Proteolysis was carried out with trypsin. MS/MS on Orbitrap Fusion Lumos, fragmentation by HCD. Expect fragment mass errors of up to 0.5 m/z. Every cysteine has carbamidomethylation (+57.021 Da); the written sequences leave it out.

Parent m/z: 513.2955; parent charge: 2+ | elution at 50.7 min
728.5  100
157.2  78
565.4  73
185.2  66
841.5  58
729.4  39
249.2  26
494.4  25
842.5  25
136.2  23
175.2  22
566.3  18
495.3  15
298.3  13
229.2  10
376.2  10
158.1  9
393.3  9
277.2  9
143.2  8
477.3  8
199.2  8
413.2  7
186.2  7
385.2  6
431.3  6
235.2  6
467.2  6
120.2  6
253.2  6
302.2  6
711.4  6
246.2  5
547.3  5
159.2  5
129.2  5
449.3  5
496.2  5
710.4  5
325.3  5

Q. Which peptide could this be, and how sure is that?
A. ALLYATFAR
How sure: 99%
Close rivals: none

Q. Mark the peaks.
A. 120.2 imm(F); 136.2 imm(Y); 157.2 a2; 175.2 y1; 185.2 b2; 229.2 y2-NH3; 246.2 y2; 298.3 b3; 376.2 y3-NH3; 393.3 y3; 477.3 y4-NH3; 494.4 y4; 547.3 y5-H2O; 565.4 y5; 566.3 y5 isotope; 710.4 y6-H2O; 711.4 y6-NH3; 728.5 y6; 729.4 y6 isotope; 841.5 y7; 842.5 y7 isotope

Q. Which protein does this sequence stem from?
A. Nucleobase/nucleoside transporter 8.1 (Tb11.02.1105, Q386F0), residues 343 to 351.

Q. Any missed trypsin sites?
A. There are none.

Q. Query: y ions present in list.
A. y1, y2, y3, y4, y5, y6 and y7.

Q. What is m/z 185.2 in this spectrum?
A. The peak at m/z 185.2 is assigned to b2, which represents the first 2 residues (AL), charge 1+.